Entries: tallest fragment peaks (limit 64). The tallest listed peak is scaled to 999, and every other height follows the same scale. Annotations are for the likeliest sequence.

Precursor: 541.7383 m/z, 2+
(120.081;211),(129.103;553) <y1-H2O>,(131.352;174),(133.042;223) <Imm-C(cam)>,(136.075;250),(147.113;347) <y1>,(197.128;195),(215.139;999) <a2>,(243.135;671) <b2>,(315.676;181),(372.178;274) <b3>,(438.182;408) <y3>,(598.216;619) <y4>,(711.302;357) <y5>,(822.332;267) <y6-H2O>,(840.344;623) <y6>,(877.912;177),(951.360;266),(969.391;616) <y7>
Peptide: IEELC(cam)C(cam)MK
Match confidence: high
PTMs: carbamidomethylation on C5 and carbamidomethylation on C6
Chemical formula: C43H75N11O15S3
Calculated mass: 1081.4606 Da
Share of listed intensity explained: 80%
Bonds covered: 6 of 7
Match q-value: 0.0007
Observed mass: 1081.462 Da

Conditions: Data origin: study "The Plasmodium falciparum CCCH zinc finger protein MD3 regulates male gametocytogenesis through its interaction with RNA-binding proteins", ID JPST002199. The sample: organism: Plasmodium falciparum. Peptides were produced with trypsin as the protease. Frag. method: HCD.